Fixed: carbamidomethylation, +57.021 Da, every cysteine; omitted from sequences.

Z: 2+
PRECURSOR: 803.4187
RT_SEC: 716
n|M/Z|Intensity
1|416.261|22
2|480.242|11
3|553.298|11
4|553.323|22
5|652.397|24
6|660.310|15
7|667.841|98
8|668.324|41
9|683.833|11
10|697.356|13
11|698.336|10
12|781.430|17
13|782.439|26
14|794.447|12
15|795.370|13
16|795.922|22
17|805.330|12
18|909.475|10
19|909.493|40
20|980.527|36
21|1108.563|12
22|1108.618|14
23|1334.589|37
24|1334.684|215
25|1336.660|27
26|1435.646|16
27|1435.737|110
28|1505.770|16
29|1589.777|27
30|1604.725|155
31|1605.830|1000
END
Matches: {"VATPEQAQEVHAAVR": "99%"}
Calculated monoisotopic mass: 1604.8271 Da
Error: -2.6 ppm
Matched intensity: 77%
Backbone bonds with an ion: 8 of 14
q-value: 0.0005
Residues whose order the peaks leave open: V1-A2, P4-Q6, A12-R15
What each peak is: y4+ at 416.261, b5-H2O+ at 480.242, y5+ at 553.323, y6+ at 652.397, y12++ at 667.841, b7+ at 697.356, y7+ at 781.430, y8+ at 909.493, y9+ at 980.527, y12+ at 1334.684, y13+ at 1435.737, p+ at 1605.830

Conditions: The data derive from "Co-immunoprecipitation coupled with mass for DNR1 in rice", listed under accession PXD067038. Source organism: Oryza sativa. The sample: strain: Zhonghua 11; genotype: pAct::DNR1-Flag transgenic; treatment: anti-Flag co-immunoprecipitation of DNR1-Flag; extract: anti-Flag immunoprecipitate, gel band. Proteins were subjected to digestion with trypsin. Fragment spectra were generated by CID and measured on autoflex.